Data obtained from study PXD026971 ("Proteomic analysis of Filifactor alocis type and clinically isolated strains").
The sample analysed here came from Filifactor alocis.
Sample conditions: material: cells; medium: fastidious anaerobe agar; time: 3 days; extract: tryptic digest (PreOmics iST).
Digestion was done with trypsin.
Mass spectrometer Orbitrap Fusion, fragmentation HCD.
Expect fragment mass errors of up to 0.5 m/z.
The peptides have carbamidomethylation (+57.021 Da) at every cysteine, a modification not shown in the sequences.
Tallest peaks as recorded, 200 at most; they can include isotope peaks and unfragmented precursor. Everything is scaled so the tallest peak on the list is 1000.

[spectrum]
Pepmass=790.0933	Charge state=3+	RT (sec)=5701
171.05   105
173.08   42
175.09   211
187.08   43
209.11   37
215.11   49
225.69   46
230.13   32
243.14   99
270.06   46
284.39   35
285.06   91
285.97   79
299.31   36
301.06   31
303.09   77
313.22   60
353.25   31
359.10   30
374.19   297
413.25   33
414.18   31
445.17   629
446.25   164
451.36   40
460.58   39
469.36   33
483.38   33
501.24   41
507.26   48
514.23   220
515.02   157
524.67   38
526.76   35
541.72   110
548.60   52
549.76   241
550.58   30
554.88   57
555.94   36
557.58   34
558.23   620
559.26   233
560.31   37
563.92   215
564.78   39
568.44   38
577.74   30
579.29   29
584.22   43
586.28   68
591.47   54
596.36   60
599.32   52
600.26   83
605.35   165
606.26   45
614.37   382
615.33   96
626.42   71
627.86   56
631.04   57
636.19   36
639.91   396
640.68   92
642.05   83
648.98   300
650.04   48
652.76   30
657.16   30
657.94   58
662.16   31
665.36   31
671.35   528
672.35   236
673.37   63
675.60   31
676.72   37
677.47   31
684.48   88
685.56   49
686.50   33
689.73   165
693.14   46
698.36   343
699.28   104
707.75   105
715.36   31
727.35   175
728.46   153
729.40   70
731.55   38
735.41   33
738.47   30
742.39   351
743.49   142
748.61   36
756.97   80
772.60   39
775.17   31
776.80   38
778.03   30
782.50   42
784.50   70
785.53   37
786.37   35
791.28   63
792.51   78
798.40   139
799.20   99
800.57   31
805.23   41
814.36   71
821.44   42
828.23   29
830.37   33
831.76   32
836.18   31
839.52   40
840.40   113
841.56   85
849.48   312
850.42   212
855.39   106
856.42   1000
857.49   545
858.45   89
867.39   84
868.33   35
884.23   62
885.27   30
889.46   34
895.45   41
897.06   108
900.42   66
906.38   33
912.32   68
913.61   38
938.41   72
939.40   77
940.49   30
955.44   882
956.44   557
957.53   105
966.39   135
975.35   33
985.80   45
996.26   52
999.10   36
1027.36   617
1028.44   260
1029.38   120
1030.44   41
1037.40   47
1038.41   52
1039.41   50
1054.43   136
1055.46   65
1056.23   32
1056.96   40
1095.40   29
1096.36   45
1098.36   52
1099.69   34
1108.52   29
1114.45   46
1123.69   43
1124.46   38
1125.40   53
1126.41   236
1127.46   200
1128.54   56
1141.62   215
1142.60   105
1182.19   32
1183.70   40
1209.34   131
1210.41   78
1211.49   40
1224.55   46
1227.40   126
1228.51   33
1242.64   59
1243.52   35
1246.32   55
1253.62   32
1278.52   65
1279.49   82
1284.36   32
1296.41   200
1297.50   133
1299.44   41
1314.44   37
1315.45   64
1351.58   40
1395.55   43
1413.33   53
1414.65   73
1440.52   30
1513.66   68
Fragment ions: 175.09 = y1; 303.09 = y2; 374.19 = y3; 445.17 = y4; 558.23 = y5; 671.35 = y6; 742.39 = y7; 856.42 = y8; 955.44 = y9; 1141.62 = y11; 1242.64 = y12; 243.14 = b2; 727.35 = b6; 798.40 = b7; 855.39 = b8; 912.32 = b9; 1027.36 = b10; 514.23 = b10++; 1126.41 = b11; 563.92 = b11++; 1227.40 = b12; 614.37 = b12++; 707.75 = b14++; 756.97 = b15++; 849.48 = b17++; 285.06 = y2-H2O; 605.35 = b12-H2O++; 648.98 = b13-H2O++; 698.36 = b14-H2O++; 840.40 = b17-H2O++; 897.06 = b18-H2O++; 215.11 = a2; 1054.43 = y10 or y21-H2O++; 446.25 = y4 iso1; 559.26 = y5 iso1; 672.35 = y6 iso1; 743.49 = y7 iso1; 857.49 = y8 iso1; 956.44 = y9 iso1; 1028.44 = b10 iso1; 1127.46 = b11 iso1; 1142.60 = y11 iso1; 1228.51 = b12 iso1; 1243.52 = y12 iso1
Interpretation: LEAHYLAGGDVTSVVNALIAAQR
Estimated confidence: 99%
Modified residues: none
Precursor error: +1.4 ppm
Explained intensity: 56%
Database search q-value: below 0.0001
Protein's organism: Filifactor alocis
Order not fixed by the main ion series: L1-E2, A3-L6, S13-V14